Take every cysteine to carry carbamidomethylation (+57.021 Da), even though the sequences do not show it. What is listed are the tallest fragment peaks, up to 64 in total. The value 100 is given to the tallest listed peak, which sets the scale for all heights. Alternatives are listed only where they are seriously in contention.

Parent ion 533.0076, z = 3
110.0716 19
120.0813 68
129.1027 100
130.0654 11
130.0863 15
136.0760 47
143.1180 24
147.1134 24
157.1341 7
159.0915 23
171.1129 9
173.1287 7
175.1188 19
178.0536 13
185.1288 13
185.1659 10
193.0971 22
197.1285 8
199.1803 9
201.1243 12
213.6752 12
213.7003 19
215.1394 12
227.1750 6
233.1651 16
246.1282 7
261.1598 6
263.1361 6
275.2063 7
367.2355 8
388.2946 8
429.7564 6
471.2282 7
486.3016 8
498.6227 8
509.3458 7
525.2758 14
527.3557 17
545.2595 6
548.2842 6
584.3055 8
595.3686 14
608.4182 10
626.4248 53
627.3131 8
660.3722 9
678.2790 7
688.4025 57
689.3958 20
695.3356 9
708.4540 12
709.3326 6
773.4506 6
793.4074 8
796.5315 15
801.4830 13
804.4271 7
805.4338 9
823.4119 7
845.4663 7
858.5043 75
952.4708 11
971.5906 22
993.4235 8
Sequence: KIAITVIGIGNEIKK [99%]
Modifications: none
Chemical formula: C73H133N19O20
Theoretical neutral mass: 1595.9974 Da
Mass error: +2.2 ppm
Matched intensity: 42%
Cleavages seen: 8 of 14
Order not shown by the fragments: K1-T5, G10-E12
Peaks accounted for:
- y1-H2O+, 129.1027
- y8+, 858.5043
- y6+, 688.4025
- b6+, 626.4248
- y1+, 147.1134
- y9+, 971.5906
- b5+, 527.3557
- b8+, 796.5315
- y1-NH3+, 130.0863
- y7+, 801.4830
- b6-H2O+, 608.4182
- y3+, 388.2946
- y9++, 486.3016
- b5-H2O+, 509.3458
- y2+, 275.2063
- y8++, 429.7564

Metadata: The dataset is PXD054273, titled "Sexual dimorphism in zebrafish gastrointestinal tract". The biological material was derived from Danio rerio. Label-free proteomics of the zebrafish gastrointestinal tract to identify proteins underlying sexual dimorphism in digestion, absorption and drug metabolism. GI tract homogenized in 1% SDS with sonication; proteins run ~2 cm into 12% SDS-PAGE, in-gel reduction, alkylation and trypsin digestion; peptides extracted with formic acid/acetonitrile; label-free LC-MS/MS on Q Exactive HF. Experimental condition: material: gastrointestinal tract. The proteins had been digested by trypsin. Acquisition details: instrument Q Exactive HF, fragmentation HCD.